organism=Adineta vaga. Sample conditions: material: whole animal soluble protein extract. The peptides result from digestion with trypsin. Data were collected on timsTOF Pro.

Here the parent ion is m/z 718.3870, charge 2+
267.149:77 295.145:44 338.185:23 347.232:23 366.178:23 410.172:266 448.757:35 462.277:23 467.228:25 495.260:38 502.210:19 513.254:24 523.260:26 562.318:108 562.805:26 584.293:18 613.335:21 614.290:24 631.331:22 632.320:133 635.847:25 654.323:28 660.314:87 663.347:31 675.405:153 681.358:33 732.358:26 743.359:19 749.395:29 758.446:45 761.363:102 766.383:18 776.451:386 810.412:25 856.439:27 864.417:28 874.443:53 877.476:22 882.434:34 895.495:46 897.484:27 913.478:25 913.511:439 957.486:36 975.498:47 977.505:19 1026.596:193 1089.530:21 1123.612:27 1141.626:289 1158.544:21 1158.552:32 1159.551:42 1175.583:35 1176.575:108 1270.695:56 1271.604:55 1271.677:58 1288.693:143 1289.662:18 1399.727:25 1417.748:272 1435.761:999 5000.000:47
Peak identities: a2+ = 267.149 | b2+ = 295.145 | y3+ = 347.232 | internal DLH = 366.178 | b3+ = 410.172 | internal DLHT = 467.228 | a4+ = 495.260 | b4+ = 523.260 | y5+ = 562.318 | y10-NH3++ = 562.805 | a5+ = 632.320 | y11-H2O++ = 635.847 | b5+ = 660.314 | y6+ = 675.405 | b6-H2O+ = 743.359 | y7-H2O+ = 758.446 | b6+ = 761.363 | y7+ = 776.451 | b7-H2O+ = 856.439 | b7+ = 874.443 | y8-H2O+ = 895.495 | y8+ = 913.511 | b8-H2O+ = 957.486 | b8+ = 975.498 | y9+ = 1026.596 | b9+ = 1089.530 | y10-H2O+ = 1123.612 | y10+ = 1141.626 | b10-H2O+ = 1158.552 | b10-NH3+ = 1159.551 | b10+ = 1176.575 | y11-H2O+ = 1270.695 | y11-NH3+ = 1271.677 | y11+ = 1288.693 | b11+ = 1289.662 | parent+ = 1435.761
Ranking: {"FFDLHTLTNSLK": "99%"}
Theoretical neutral mass: 1434.7507 Da; Error: +6.1 ppm; Backbone bonds with an ion: 11 of 11; Measured neutral mass: 1434.759 Da; Order not fixed by the main ion series: none